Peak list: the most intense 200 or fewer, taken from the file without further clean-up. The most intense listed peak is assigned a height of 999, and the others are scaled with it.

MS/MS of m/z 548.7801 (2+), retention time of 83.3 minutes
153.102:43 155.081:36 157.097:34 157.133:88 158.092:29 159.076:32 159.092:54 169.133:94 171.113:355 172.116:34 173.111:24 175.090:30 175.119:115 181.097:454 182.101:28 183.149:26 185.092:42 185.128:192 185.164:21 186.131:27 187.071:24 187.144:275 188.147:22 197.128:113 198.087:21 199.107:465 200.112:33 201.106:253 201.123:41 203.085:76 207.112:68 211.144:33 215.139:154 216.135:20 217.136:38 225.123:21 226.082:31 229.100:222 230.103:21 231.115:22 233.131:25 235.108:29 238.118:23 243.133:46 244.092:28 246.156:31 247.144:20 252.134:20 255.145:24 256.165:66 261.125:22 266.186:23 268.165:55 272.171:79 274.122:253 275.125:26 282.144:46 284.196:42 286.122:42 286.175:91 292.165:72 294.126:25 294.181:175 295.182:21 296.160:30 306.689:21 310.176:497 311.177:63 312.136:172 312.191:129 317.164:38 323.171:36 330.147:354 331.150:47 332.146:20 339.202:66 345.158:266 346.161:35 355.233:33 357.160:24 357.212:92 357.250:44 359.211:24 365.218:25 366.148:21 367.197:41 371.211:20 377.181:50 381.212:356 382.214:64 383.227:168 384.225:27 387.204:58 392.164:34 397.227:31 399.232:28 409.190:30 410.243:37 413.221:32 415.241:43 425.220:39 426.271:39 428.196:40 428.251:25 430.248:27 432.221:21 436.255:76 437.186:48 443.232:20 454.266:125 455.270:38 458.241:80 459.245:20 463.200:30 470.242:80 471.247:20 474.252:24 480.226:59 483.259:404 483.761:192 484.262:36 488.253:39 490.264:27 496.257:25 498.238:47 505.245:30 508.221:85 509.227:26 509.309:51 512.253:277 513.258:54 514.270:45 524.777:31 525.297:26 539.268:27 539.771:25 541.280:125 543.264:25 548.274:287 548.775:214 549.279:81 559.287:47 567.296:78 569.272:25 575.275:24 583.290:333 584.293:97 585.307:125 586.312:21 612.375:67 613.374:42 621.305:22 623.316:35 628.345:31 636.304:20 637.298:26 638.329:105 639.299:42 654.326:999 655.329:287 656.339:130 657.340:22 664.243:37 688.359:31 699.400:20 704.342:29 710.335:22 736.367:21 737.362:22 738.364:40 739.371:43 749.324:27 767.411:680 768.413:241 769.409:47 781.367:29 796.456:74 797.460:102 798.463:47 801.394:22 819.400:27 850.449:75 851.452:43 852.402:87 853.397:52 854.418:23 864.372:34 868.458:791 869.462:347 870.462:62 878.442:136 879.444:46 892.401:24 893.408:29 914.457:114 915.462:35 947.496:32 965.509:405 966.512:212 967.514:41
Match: MPTIAAMAYK - firm
Mods: none | Formula: C49H81N11O13S2 | Matched intensity: 69% | Backbone bonds with an ion: 8 of 9 | Source protein: Citrate synthase (gltA, Q5LRH1) | Taxon: Ruegeria pomeroyi | Residues whose order the peaks leave open: Y9-K10
Ions assigned:
310.176 → y2
381.212 → y3
512.253 → y4
583.290 → y5
654.326 → y6
767.411 → y7
868.458 → y8
965.509 → y9
483.259 → y9^2+
229.100 → b2
330.147 → b3
443.232 → b4
514.270 → b5
585.307 → b6
292.165 → y2-H2O
637.298 → y6-NH3
850.449 → y8-H2O
947.496 → y9-H2O
474.252 → y9-H2O^2+
312.136 → b3-H2O
425.220 → b4-H2O
496.257 → b5-H2O
567.296 → b6-H2O
201.106 → a2
548.775 → parent^2+
171.113 → int PT-CO
175.090 → int AM-CO
181.097 → int PT-H2O
187.144 → int TI-CO
197.128 → int TI-H2O
199.107 → int PT
203.085 → int AM
207.112 → int AY-CO
215.139 → int TI
235.108 → int AY
256.165 → int IAA
268.165 → int TIA-H2O
274.122 → int AAM
286.175 → int TIA
294.181 → int PTI-H2O
312.191 → int PTI
345.158 → int AAMA
357.212 → int TIAA
366.148 → int MAY
383.227 → int PTIA
387.204 → int IAAM
437.186 → int AMAY
454.266 → int PTIAA
172.116 → int PT-CO isotope
182.101 → int PT-H2O isotope
188.147 → int TI-CO isotope
200.112 → int PT isotope
230.103 → b2 isotope
275.125 → int AAM isotope
295.182 → int PTI-H2O isotope
311.177 → y2 isotope
331.150 → b3 isotope
346.161 → int AAMA isotope
382.214 → y3 isotope
455.270 → int PTIAA isotope
483.761 → y9^2+ isotope
484.262 → y9^2+ 2nd isotope
513.258 → y4 isotope
549.279 → parent^2+ isotope
584.293 → y5 isotope
586.312 → b6 isotope
655.329 → y6 isotope
768.413 → y7 isotope
851.452 → y8-H2O isotope
869.462 → y8 isotope
870.462 → y8 2nd isotope
966.512 → y9 isotope
967.514 → y9 2nd isotope
Probably co-isolated: IALPSPASPLK (2+), giving b2 185.128, y3 357.250, y6 612.375, y7 699.400, y8 796.456

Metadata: The study covers Alteromonas macleodii and Ruegeria pomeroyi DSS-3. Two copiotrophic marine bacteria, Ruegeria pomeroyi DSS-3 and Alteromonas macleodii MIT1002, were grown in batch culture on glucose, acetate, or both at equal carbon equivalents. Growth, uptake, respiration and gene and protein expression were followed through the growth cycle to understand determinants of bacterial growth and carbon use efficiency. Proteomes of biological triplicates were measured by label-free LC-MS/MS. The digest was prepared with trypsin. Mass spectrometer: Orbitrap Fusion.